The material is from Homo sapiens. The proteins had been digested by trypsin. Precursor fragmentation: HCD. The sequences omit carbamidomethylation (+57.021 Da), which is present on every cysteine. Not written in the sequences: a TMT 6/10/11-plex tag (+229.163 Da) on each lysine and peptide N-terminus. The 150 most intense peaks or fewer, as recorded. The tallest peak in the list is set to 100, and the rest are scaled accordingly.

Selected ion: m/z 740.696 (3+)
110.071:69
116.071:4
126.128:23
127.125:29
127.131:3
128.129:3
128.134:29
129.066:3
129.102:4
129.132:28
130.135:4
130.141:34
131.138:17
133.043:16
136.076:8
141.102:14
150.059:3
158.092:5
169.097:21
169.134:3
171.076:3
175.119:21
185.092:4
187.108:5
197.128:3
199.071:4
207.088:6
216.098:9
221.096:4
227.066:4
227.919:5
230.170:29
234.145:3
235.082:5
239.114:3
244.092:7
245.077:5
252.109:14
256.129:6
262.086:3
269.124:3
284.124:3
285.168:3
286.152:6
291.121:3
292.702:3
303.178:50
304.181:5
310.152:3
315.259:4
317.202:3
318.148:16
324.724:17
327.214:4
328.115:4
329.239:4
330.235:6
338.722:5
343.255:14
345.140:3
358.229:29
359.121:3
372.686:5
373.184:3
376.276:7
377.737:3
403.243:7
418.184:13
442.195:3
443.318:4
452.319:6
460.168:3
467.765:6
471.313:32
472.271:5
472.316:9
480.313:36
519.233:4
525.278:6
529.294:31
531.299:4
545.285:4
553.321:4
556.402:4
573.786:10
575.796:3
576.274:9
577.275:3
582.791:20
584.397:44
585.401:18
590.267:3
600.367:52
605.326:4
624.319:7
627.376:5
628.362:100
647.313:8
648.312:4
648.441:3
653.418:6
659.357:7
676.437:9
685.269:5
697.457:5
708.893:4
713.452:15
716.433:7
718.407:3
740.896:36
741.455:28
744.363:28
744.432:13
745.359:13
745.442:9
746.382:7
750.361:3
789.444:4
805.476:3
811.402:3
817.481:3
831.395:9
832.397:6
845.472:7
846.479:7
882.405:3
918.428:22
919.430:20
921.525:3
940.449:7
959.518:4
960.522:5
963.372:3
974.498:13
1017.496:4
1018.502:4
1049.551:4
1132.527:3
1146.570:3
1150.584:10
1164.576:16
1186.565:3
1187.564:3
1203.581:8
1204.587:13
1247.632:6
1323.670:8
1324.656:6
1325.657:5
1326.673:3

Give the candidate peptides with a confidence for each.
QLLCTNEDVSSPASADQR
Match confidence: 99%

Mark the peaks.
126.128 -> tag reporter; 127.125 -> tag reporter; 127.131 -> tag reporter; 128.129 -> tag reporter; 128.134 -> tag reporter; 129.132 -> tag reporter; 130.135 -> tag reporter; 130.141 -> tag reporter; 131.138 -> tag reporter; 133.043 -> immonium C(cam); 158.092 -> y_1-NH3; 175.119 -> y_1; 230.170 -> cleaved tag; 256.129 -> internal-SPA; 285.168 -> y_2-H2O; 286.152 -> y_2-NH3; 303.178 -> y_2; 304.181 -> y_2 iso1; 330.235 -> a_1; 345.140 -> internal-TNE; 358.229 -> b_1; 359.121 -> internal-NED; 372.686 -> y_7 2+; 373.184 -> y_7 2+ iso1; 442.195 -> internal-PASAD; 443.318 -> a_2; 460.168 -> internal-TNED; 471.313 -> b_2; 472.316 -> b_2 iso1; 556.402 -> a_3; 576.274 -> y_5; 577.275 -> y_5 iso1; 584.397 -> b_3; 585.401 -> b_3 iso1; 647.313 -> y_6; 648.312 -> y_6 iso1; 716.433 -> a_4; 744.363 -> y_7; 744.432 -> b_4; 745.442 -> b_4 iso1; 817.481 -> a_5; 831.395 -> y_8; 832.397 -> y_8 iso1; 845.472 -> b_5; 846.479 -> b_5 iso1; 918.428 -> y_9; 919.430 -> y_9 iso1; 959.518 -> b_6; 960.522 -> b_6 iso1; 1017.496 -> y_10; 1018.502 -> y_10 iso1; 1132.527 -> y_11; 1186.565 -> b_8-NH3; 1187.564 -> b_8-NH3 iso1; 1203.581 -> b_8

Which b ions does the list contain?
b1, b2, b3, b4, b5, b6 and b8.

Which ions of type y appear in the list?
y1, y2, y5, y6, y7, y8, y9, y10 and y11.

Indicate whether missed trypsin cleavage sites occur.
No, none.